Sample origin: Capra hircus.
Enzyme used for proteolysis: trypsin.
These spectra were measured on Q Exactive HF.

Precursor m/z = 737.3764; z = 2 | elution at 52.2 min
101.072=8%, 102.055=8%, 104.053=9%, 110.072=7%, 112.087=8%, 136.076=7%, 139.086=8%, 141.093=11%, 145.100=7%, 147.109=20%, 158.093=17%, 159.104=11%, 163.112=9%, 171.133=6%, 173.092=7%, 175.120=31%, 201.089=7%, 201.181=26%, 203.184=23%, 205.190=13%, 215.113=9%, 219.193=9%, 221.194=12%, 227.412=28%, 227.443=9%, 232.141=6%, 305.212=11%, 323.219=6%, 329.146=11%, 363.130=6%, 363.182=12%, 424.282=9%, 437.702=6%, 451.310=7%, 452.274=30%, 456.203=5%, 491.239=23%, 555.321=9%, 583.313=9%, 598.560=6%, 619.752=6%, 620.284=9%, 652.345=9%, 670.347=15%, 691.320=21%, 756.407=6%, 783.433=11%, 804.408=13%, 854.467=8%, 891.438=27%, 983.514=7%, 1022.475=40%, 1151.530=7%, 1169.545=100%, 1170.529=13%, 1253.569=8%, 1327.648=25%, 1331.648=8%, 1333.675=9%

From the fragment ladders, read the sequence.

The precursor has m/z 737.3764 and charge 2+, which gives a neutral mass of 1472.738 Da.

y ions: C-terminus first, starting mass water plus a proton (19.018):
y1 175.120: +156.102 = R
y2 232.141: +57.021 = G
y3 363.182: +131.041 = M
y4 491.239: +128.057 = Q
y5 620.284: +129.045 = E
y6 691.320: +71.036 = A
y7 804.408: +113.088 = L/I
y8 891.438: +87.030 = S
y9 1022.475: +131.037 = M
Going from the last y ion to the whole peptide (MH+): 451.27 = F with the terminal +304.21

The b ions, taken from the N-terminus, build up from a proton (1.007):
b1 452.274: +451.267 = F with the terminal +304.21
b2 583.313: +131.039 = M
b3 670.347: +87.034 = S
b4 783.433: +113.086 = L/I
b5 854.467: +71.034 = A
b6 983.514: +129.047 = E

The assignment is (itraq8)-FMSIAEQMGR, and calculation gives its mass as 1472.742 Da. Caveat: nothing in these steps tells L from I.

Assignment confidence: near certain, 99%
Explained peaks: y1 (175.120), y2 (232.141), y3 (363.182), y4 (491.239), y5 (620.284), y6 (691.320), y7 (804.408), y8 (891.438), y9 (1022.475), b1 (452.274), b2 (583.313), b3 (670.347), b4 (783.433), b5 (854.467), b6 (983.514), y1-NH3 (158.093), y2-NH3 (215.113), y8-NH3(2+) (437.702), b3-H2O (652.345), a1 (424.282), a2 (555.321), internal AE-CO (173.092), internal AE (201.089), internal AEQ (329.146), immonium Q (101.072), immonium E (102.055), immonium M (104.053), immonium R-NH3 (112.087), intact tag (305.212)